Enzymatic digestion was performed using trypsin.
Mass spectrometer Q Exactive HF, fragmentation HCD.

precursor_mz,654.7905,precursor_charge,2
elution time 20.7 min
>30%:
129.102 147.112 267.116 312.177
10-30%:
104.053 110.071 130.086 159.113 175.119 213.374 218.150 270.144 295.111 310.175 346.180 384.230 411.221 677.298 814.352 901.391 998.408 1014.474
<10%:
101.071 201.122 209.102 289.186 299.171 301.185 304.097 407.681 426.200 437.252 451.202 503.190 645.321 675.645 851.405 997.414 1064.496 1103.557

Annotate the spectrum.
312.177: y2, 267.116: a2, 295.111: b2, 175.119: y1, 901.391: y7, 677.298: y5, 110.071: imm. H, 1014.474: y8, 104.053: imm. M, 814.352: y6, 998.408: b8 iso1, 997.414: b8, 407.681: y6²⁺, 451.202: y7²⁺, 503.190: int(HSYD), 201.122: int(LS)

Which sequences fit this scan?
{"MYLSHSYDHR": "near certain, 99%"}

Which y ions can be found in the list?
y1, y2, y5, y6, y7 and y8.